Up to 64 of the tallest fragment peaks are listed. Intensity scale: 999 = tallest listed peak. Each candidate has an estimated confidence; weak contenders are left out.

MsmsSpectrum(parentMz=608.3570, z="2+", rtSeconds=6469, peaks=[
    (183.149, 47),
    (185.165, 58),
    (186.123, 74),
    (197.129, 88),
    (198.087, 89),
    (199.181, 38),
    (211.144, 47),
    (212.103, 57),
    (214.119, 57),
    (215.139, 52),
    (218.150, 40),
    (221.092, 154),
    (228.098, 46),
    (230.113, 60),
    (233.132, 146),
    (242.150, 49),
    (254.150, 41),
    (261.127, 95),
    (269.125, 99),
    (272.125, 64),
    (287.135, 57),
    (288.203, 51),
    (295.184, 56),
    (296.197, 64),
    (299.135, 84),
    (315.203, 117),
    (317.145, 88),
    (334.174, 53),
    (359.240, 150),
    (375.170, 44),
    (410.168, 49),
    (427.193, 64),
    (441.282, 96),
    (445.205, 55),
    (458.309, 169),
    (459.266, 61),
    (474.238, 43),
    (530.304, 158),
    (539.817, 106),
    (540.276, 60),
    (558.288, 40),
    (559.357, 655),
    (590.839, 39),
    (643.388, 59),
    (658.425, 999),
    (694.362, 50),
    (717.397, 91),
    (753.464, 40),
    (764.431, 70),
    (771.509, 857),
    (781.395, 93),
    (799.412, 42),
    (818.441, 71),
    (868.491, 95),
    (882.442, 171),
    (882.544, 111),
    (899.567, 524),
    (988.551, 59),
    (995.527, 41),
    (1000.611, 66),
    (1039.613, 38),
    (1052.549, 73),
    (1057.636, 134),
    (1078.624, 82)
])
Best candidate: ASGTQLVTVALR (0.99)
PTMs: none | Elemental formula: C52H94N16O17 | Theoretical neutral mass: 1214.6983 Da | Share of listed intensity explained: 61% | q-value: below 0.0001 | Source protein: Thiazole synthase (thiG, Q8KEJ1) | Species: Chlorobaculum tepidum | Precursor neutral mass: 1214.699 Da | Residues the ladder does not order: A1-S2, L11-R12
Fragment ions: 288.203 (y2), 359.240 (y3), 458.309 (y4), 559.357 (y5), 658.425 (y6), 771.509 (y7), 899.567 (y8), 1000.611 (y9), 1057.636 (y10), 317.145 (b4), 445.205 (b5), 558.288 (b6), 441.282 (y4-NH3), 882.544 (y8-NH3), 198.087 (b3-H2O), 299.135 (b4-H2O), 427.193 (b5-H2O), 540.276 (b6-H2O), 212.103 (internal-TQ-H2O), 230.113 (internal-TQ), 242.150 (internal-QL), 269.125 (internal-GTQ-H2O), 287.135 (internal-GTQ)
Probably mixed in: M[+15.9949]LNVVGDPIDGKGPVPAK, charge 3, m/z 608.33; its peaks: 218.150 (y2), 261.127 (b2), 315.203 (y3), 375.170 (b3), 474.238 (b4), 753.464 (y8), 868.491 (y9), 1078.624 (y11)

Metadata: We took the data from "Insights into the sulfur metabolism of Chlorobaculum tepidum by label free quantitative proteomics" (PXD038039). The biological material was derived from Chlorobaculum tepidum TLS. Conditions of this sample: material: whole cell lysate; time: 40 hours post incubation. The digesting enzyme was trypsin. Frag. method: HCD.